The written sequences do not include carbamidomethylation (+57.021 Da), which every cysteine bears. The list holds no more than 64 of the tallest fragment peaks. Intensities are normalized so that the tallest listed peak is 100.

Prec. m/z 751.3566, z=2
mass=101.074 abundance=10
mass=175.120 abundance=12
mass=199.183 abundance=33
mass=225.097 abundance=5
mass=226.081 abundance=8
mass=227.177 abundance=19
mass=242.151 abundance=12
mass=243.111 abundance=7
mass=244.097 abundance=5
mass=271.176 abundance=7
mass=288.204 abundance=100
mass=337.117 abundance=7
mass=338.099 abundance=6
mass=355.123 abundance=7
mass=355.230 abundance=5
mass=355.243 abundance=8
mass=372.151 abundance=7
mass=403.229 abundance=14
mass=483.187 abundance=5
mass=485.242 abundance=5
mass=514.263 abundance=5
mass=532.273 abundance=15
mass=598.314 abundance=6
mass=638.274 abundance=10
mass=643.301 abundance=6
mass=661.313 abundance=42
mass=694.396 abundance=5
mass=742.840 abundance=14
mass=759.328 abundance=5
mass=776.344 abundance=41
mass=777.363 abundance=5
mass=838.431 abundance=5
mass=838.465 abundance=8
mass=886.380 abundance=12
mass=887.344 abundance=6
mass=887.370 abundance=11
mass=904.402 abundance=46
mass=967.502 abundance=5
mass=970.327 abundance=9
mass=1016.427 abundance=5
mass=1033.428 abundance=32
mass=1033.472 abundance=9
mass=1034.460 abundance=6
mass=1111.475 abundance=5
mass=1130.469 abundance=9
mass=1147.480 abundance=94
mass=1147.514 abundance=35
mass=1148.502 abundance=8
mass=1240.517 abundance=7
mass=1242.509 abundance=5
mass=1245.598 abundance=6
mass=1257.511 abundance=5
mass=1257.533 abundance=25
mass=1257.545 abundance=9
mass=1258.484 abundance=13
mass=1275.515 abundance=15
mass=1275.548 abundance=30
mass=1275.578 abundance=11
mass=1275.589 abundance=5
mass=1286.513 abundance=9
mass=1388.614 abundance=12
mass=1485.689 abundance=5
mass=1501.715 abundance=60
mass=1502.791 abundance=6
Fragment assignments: y1 +R (175.120), y2 +L (288.204), y3 +D (403.229), y4 +E (532.273), y5 +E (661.313), y6 +D (776.344), y7 +Q (904.402), y8 +E (1033.428), y9 +N (1147.480), y10 +Q (1275.548), y10++ (638.274), y11 +L (1388.614), b2 +IL (227.177), b3 +Q (355.230), b5 +NE (598.314), y2-NH3 (271.176), y4-H2O (514.263), y5-H2O (643.301), y6-NH3 (759.328), y7-H2O (886.380), y7-NH3 (887.370), y8-NH3 (1016.427), y9-NH3 (1130.469), y10-H2O (1257.533), a2 (199.183), precursor-NH3++ (742.840), precursor (1501.715), LQ internal (242.151), QNE internal (372.151)
Proposed sequence: ILQNEQDEEDLR
Probability: 99%
Alternative assignments: none
Modifications: none
Molecular formula: C61H100N18O26
Calculated mass: 1500.7056 Da
Mass error: -4.6 ppm
Matched intensity: 71%
Bonds covered: 11 of 11
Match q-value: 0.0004
Stretches of unproven order: none

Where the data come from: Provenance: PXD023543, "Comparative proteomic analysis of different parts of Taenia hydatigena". Species of origin: Taenia hydatigena. Peptides were produced with trypsin as the protease. Spectra were acquired on TripleTOF 5600.